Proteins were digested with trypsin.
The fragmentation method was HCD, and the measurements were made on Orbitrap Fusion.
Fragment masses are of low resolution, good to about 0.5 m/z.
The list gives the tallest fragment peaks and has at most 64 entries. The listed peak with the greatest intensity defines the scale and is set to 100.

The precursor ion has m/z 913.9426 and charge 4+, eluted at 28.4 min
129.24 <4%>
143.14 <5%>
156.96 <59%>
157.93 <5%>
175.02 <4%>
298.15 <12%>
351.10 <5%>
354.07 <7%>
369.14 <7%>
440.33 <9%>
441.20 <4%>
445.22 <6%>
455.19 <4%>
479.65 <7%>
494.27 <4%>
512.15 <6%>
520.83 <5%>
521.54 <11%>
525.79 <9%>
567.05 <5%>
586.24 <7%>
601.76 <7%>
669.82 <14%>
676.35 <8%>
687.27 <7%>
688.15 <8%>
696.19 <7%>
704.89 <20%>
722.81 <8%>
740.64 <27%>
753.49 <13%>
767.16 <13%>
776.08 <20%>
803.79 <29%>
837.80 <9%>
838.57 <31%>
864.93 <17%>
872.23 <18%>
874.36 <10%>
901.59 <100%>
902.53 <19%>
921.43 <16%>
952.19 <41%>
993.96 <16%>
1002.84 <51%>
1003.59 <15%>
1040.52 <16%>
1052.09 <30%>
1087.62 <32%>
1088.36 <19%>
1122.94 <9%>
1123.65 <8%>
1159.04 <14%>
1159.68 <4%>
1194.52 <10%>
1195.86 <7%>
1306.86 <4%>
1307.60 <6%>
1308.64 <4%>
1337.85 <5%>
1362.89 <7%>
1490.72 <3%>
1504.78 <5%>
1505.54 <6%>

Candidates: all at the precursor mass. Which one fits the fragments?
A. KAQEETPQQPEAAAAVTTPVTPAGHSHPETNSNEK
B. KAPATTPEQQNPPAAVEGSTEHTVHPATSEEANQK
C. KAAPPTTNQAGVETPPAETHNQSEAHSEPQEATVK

A: KAQEETPQQPEAAAAVTTPVTPAGHSHPETNSNEK. Matched fragment ions of the b and y series: 24 for A, 3 for B and 7 for C.

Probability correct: 99%
Fragment matches: {"1504.78": "y14", "803.79": "y15++", "901.59": "y17++", "952.19": "y18++", "1002.84": "y19++", "1052.09": "y20++", "1087.62": "y21++", "1122.94": "y22++", "1194.52": "y24++", "586.24": "b5", "687.27": "b6", "1040.52": "b9", "520.83": "b9++", "1337.85": "b12", "704.89": "b13++", "740.64": "b14++", "776.08": "b15++", "837.80": "b25+++", "129.24": "y1-H2O", "440.33": "b4-NH3", "993.96": "y19-NH3++ or y19-H2O++", "1159.04": "b23++ or y23++"}